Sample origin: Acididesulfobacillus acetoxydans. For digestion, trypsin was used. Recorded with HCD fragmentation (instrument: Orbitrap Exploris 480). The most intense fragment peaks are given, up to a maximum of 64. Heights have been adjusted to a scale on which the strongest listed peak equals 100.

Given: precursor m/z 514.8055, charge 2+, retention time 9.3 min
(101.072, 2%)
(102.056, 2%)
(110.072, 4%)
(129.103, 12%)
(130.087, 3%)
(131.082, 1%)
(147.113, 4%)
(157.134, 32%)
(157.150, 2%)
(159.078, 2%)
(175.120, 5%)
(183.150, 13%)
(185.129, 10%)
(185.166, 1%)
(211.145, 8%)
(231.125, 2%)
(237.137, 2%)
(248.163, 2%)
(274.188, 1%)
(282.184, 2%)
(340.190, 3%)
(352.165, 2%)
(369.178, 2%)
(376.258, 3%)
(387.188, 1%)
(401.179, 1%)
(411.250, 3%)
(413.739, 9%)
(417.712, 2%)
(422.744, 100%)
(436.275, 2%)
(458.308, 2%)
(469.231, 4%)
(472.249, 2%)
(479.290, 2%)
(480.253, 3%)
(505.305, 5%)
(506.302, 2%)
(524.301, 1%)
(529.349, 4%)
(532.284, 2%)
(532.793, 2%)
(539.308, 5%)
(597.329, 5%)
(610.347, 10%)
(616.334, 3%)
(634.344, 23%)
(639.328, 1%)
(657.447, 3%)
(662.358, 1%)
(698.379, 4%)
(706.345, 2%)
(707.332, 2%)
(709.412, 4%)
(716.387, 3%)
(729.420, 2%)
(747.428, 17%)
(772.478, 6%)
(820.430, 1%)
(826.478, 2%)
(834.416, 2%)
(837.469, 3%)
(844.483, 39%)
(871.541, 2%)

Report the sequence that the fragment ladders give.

The precursor, m/z 514.8055 with charge state 2+, has neutral mass 1027.596 Da.

y series | from C-terminus | start H2O + H+ (19.018):
y1 147.113: +128.095 = K
y2 248.163: +101.050 = T
y3 376.258: +128.095 = K
y4 505.305: +129.047 = E
y5 634.344: +129.039 = E
y6 747.428: +113.084 = L/I
y7 844.483: +97.055 = P
Gap between the last y ion and the whole peptide (MH+): 184.12 = a gap consistent with A + L/I

b series | from N-terminus | start H+ (1.007):
b2 185.129: +184.122 = a gap consistent with A + L/I
b3 282.184: +97.055 = P
b5 524.301: +242.117 = a gap consistent with E + L/I, or N + Q

So far the sequence reads [gap 184.122]PLEEKTK, with masses in place of the unread parts. L = Leu or Ile.

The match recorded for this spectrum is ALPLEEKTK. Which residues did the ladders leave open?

184.122 Da is AL, whose residues add up to 184.121.
The peptide's calculated mass is 1027.591 Da.

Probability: 0.99
Peak assignments: 102.056 = immonium E | 129.103 = y1-18 | 130.087 = y1-17 | 147.113 = y1 | 157.134 = a2 | 183.150 = int LP-28 | 185.129 = b2 | 211.145 = int LP | 248.163 = y2 | 282.184 = b3 | 340.190 = int PLE | 369.178 = int EEK-18 | 376.258 = y3 | 387.188 = int EEK | 413.739 = y7-18^2 | 422.744 = y7^2 | 469.231 = int PLEE | 479.290 = y8^2 | 505.305 = y4 | 506.302 = b5-18 | 524.301 = b5 | 597.329 = int PLEEK | 616.334 = y5-18 | 634.344 = y5 | 698.379 = int PLEEKT | 729.420 = y6-18 | 747.428 = y6 | 826.478 = y7-18 | 844.483 = y7
Another precursor seems to contribute: KHVDPEQVAQHVR, charge 3, m/z 514.94; its peaks: 175.120 = y1 | 274.188 = y2 | 411.250 = y3 | 539.308 = y4 | 610.347 = y5 | 709.412 = y6 | 834.416 = b7 | 837.469 = y7